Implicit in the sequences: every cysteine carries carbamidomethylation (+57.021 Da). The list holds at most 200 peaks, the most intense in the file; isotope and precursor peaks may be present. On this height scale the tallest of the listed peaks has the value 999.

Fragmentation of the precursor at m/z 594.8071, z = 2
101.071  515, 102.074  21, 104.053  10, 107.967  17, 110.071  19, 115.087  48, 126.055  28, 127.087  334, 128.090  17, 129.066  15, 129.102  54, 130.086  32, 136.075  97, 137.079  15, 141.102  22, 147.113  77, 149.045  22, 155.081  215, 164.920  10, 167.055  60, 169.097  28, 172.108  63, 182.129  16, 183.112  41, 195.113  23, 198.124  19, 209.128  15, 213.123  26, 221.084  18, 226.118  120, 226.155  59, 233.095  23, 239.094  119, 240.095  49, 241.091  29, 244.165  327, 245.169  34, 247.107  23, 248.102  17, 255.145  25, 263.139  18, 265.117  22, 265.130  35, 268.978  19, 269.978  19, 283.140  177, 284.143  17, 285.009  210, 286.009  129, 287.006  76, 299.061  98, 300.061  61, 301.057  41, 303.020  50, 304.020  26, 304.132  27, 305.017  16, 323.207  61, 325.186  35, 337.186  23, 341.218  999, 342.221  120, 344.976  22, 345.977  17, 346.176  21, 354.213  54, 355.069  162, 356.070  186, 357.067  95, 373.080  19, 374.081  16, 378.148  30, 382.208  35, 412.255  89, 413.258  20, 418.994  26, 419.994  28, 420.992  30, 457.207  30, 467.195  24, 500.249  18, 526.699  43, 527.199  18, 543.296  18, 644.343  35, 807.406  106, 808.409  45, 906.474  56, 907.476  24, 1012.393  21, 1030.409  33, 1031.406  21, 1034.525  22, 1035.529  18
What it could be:
#1 GPQVYTMAPPK (0.99)
PTMs: none | Chemical formula: C54H85N13O15S | Theoretical neutral mass: 1187.6009 Da | Mass error: -1.0 ppm | Share of listed intensity explained: 65% | Backbone bonds with an ion: 9 of 10 | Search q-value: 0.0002 | Measured neutral mass: 1187.600 Da
Explained peaks: 147.113 [y1], 244.165 [y2], 341.218 [y3], 412.255 [y4], 543.296 [y5], 644.343 [y6], 807.406 [y7], 906.474 [y8], 1034.525 [y9], 155.081 [b2], 283.140 [b3], 382.208 [b4], 129.102 [y1-H2O], 130.086 [y1-NH3], 226.155 [y2-H2O], 323.207 [y3-H2O], 265.130 [b3-H2O], 127.087 [a2], 255.145 [a3], 354.213 [a4], 141.102 [AP-CO internal], 169.097 [AP internal], 195.113 [PP internal], 198.124 [PQ-CO internal], 226.118 [PQ internal], 233.095 [TM internal], 247.107 [YT-H2O internal], 263.139 [VY internal], 265.117 [YT internal], 304.132 [TMA internal], 325.186 [PQV internal], 467.195 [YTMA internal], 101.071 [immonium Q], 104.053 [immonium M], 136.075 [immonium Y], 102.074 [immonium Q isotope], 128.090 [a2 isotope], 137.079 [immonium Y isotope], 245.169 [y2 isotope], 284.143 [b3 isotope], 342.221 [y3 isotope], 413.258 [y4 isotope], 808.409 [y7 isotope], 907.476 [y8 isotope], 1035.529 [y9 isotope]

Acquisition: The material is from Rattus norvegicus. Conditions of this sample: method: nanoLC-MS/MS, data-dependent acquisition, label-free. enzyme=trypsin.